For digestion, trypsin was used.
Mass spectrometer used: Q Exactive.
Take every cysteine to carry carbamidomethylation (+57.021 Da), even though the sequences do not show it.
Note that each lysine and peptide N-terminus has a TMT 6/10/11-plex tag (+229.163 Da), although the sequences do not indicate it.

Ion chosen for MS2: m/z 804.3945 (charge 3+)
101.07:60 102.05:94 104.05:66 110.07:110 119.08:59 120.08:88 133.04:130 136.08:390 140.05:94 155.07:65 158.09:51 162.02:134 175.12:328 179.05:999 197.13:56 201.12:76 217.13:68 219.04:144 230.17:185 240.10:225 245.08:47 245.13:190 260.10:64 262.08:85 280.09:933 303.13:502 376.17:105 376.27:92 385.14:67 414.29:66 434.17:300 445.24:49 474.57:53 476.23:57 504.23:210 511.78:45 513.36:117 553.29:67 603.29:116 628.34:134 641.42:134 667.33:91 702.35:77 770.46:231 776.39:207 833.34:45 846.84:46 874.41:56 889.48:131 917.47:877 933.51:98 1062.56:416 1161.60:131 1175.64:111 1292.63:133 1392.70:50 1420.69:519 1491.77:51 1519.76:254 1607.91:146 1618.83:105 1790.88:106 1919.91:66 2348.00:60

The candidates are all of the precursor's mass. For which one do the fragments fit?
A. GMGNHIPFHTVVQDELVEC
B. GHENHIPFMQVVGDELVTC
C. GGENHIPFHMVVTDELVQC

It's B: GHENHIPFMQVVGDELVTC.

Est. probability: 0.99
Fragment matches: 179.05 is y1 +C; 280.09 is y2 +T; 553.29 is b3 +GHE; 667.33 is b4 +N; 917.47 is b6 +HI; 1161.60 is b8 +PF; 1292.63 is b9 +M; 1420.69 is b10 +Q; 1519.76 is b11 +V; 1618.83 is b12 +V; 1790.88 is b14 +GD; 1919.91 is b15 +E; 262.08 is y2-18; 889.48 is a6; 1392.70 is a10; 1491.77 is a11; 201.12 is int VT; 217.13 is int PF-28; 245.08 is int DE; 245.13 is int PF; 260.10 is int MQ; 376.17 is int PFM; 504.23 is int PFMQ; 603.29 is int PFMQV; 101.07 is Q immonium; 102.05 is E immonium; 104.05 is M immonium; 110.07 is H immonium; 120.08 is F immonium; 133.04 is C(cam) immonium; 230.17 is whole tag